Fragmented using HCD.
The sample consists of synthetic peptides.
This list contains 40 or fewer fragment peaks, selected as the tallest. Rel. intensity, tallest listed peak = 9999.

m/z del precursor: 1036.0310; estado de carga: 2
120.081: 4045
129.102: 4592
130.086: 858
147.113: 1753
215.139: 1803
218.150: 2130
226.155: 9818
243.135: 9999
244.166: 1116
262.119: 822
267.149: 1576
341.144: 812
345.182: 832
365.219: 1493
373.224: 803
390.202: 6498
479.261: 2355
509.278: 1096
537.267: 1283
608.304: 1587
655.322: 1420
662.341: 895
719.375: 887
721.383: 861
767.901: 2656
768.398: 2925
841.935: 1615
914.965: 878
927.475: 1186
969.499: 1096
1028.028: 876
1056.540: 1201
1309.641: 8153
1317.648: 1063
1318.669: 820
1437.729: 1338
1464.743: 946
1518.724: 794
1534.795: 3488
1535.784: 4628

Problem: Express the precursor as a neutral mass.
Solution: 2070.047 Da, the result of (m/z minus 1.00728) times 2.

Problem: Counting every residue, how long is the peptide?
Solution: Its length is 17 residues.

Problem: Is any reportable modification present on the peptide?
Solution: No modification to report.

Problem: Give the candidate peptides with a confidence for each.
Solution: LEFFPKPNEFTLENFAK, near certain

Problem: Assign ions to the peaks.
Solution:
m/z 147.113: y1
m/z 218.150: y2
m/z 365.219: y3
m/z 479.261: y4
m/z 608.304: y5
m/z 721.383: y6
m/z 969.499: y8
m/z 1309.641: y11
m/z 655.322: y11²⁺
m/z 1437.729: y12
m/z 719.375: y12²⁺
m/z 1534.795: y13
m/z 767.901: y13²⁺
m/z 914.965: y15²⁺
m/z 243.135: b2
m/z 390.202: b3
m/z 537.267: b4
m/z 927.475: b15²⁺
m/z 129.102: y1-H2O
m/z 130.086: y1-NH3
m/z 215.139: a2
m/z 509.278: a4
m/z 226.155: int. PK
m/z 262.119: int. NF
m/z 341.144: int. PNE
m/z 373.224: int. FPK
m/z 120.081: immonium F
m/z 768.398: y13²⁺ iso1

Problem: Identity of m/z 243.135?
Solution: m/z 243.135 is identified as b2, representing the first 2 residues (LE), charge 1+.

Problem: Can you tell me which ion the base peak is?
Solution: The ion observed at m/z 243.135 is b2. It represents the first 2 residues (LE), charge 1+.

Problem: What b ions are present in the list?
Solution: b2, b3, b4 and b15.

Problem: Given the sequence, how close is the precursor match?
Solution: Compared with the calculated m/z (1036.0304), the error amounts to +0.6 ppm.